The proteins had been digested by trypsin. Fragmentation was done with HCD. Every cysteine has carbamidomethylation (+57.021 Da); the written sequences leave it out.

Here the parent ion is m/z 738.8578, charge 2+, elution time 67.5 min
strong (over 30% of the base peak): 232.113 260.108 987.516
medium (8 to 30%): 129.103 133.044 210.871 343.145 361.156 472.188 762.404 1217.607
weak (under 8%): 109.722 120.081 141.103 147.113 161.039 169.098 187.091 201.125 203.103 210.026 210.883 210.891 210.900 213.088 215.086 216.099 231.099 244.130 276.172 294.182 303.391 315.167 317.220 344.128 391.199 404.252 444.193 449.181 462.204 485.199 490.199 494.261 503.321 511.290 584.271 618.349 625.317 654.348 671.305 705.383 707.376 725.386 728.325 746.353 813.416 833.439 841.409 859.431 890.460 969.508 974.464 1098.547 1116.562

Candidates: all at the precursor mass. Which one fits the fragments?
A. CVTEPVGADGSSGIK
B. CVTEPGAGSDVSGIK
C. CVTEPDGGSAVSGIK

B: CVTEPGAGSDVSGIK.

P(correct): 0.99
What each peak is:
mz,ion
129.103,y1-H2O+
133.044,a1+
147.113,y1+
201.125,int(VT)
203.103,int(TE-CO)
213.088,int(TE-H2O)
216.099,int(AGS)
231.099,int(TE)
232.113,a2+
244.130,int(VSG)
260.108,b2+
317.220,y3+
343.145,b3-H2O+
361.156,b3+
404.252,y4+
462.204,a4+
472.188,b4-H2O+
485.199,int(PGAGSD)
490.199,b4+
494.261,y11++
503.321,y5+
618.349,y6+
705.383,y7+
762.404,y8+
833.439,y9+
890.460,y10+
969.508,y11-H2O+
987.516,y11+
1098.547,y12-H2O+
1116.562,y12+
1217.607,y13+